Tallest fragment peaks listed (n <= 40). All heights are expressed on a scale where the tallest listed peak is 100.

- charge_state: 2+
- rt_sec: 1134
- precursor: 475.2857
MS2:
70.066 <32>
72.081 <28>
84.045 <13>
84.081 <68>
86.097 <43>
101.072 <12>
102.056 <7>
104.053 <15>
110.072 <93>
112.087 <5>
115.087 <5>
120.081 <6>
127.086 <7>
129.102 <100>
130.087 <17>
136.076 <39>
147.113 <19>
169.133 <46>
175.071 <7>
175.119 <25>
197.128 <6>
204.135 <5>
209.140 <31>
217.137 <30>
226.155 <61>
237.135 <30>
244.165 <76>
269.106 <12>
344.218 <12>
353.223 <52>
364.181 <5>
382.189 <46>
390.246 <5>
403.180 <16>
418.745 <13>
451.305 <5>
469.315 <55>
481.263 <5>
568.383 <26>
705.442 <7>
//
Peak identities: 147.113 = y1 +K | 244.165 = y2 +P | 469.315 = y4 +PK | 568.383 = y5 +V | 705.442 = y6 +H | 353.223 = y6^2 | 418.745 = y7^2 +M | 382.189 = b3 +LMH | 481.263 = b4 +V | 129.102 = y1-H2O | 130.087 = y1-NH3 | 226.155 = y2-H2O | 451.305 = y4-H2O | 364.181 = b3-H2O | 217.137 = a2 | 169.133 = internal VP-CO | 197.128 = internal VP | 209.140 = internal HV-CO | 237.135 = internal HV | 269.106 = internal MH | 70.066 = Imm-P | 72.081 = Imm-V | 84.081 = Imm-K-NH3 | 86.097 = Imm-L/I | 104.053 = Imm-M | 110.072 = Imm-H
Leading candidate: LMHVPKPK (very high)
Modifications: none
Monoisotopic mass: 948.5579 Da
Precursor mass error: -1.1 ppm
Matched intensity: 85%
Backbone bonds with an ion: 6 of 7
Protein match: Ribosomal protein (DPMN_054621, A0A9D4CQ79)
Organism: Dreissena polymorpha
Order taken from the database: P5-K6

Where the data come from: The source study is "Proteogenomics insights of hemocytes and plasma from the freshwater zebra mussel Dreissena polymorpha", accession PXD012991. Origin (species): Dreissena polymorpha. Peptides were generated by digestion with trypsin. Mass spectrometer used: Q Exactive.